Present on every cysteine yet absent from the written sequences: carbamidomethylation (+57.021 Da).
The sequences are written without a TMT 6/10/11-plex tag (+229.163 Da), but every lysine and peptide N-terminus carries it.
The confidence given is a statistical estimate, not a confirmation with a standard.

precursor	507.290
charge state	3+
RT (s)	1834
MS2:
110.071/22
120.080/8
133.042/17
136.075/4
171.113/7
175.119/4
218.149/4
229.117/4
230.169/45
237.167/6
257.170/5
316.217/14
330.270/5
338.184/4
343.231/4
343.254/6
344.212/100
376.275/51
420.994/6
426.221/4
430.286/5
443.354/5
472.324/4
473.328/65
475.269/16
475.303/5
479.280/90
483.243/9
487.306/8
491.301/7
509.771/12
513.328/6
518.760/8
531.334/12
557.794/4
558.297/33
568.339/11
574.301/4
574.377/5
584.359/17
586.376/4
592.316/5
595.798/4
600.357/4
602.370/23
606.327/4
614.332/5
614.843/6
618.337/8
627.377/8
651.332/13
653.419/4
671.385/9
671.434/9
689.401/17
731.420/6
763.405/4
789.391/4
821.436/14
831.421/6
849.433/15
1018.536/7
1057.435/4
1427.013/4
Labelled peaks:
- 376.28: y1 +K
- 473.33: y2 +P
- 237.17: y2++
- 574.38: y3 +T
- 671.43: y4 +P
- 343.25: b1 +L
- 430.29: b2 +S
- 531.33: b3 +T
- 602.37: b4 +A
- 689.40: b5 +S
- 849.43: b6 +C
- 653.42: y4-H2O
- 584.36: b4-H2O
- 671.39: b5-H2O
- 831.42: b6-H2O
- 821.44: a6
- 133.04: Imm-C(cam)
- 230.17: intact tag
Proposed peptide: LSTASCPTPK (0.99)
Monoisotopic mass: 1518.8482 Da
Bond coverage: 9 of 9
Source protein: MoaB/Mog domain-containing protein (GPHN, A0ABI8A6I7)
Location: 328-337
Taxon: Felis catus
Precursor neutral mass: 1518.848 Da

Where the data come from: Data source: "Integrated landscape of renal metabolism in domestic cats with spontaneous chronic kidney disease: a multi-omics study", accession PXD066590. The sample is from Felis catus. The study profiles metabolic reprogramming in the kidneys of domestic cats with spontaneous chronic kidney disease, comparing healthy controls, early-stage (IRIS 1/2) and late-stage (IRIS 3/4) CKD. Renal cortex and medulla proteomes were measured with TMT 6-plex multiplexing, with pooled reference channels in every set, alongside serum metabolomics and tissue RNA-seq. Recorded for this sample: material: kidney medulla. Proteolytic enzyme: trypsin. Data acquired on Orbitrap Fusion Lumos.